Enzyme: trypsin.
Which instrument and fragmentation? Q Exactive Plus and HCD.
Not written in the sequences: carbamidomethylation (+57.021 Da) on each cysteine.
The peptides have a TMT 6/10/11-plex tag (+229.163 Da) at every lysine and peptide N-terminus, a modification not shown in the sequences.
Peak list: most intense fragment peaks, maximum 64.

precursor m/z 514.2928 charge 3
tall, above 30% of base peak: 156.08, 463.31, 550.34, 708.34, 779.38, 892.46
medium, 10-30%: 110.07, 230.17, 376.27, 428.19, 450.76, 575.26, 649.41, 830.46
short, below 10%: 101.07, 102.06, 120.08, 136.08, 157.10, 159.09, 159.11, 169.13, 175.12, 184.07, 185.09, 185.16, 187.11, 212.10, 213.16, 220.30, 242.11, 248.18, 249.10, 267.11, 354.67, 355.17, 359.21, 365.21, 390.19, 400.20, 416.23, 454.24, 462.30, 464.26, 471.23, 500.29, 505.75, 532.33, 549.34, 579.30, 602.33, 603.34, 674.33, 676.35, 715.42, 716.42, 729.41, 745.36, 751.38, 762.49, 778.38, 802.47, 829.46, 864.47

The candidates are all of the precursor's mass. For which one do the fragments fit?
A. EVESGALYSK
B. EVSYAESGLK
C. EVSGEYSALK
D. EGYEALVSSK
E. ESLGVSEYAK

Option D, EGYEALVSSK.

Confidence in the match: firm, 99%
Fragment matches: y1 +K = 376.27, y2 +S = 463.31, y3 +S = 550.34, y4 +V = 649.41, y5 +L = 762.49, b1 +E = 359.21, b2 +G = 416.23, b3 +Y = 579.30, b4 +E = 708.34, b5 +A = 779.38, b6 +L = 892.46, y3-H2O = 532.33, a5 = 751.38, a6 = 864.47, int VS-CO = 159.11, int LV-CO = 185.16, int VS = 187.11, int LV = 213.16, imm E = 102.06, imm Y = 136.08, intact tag = 230.17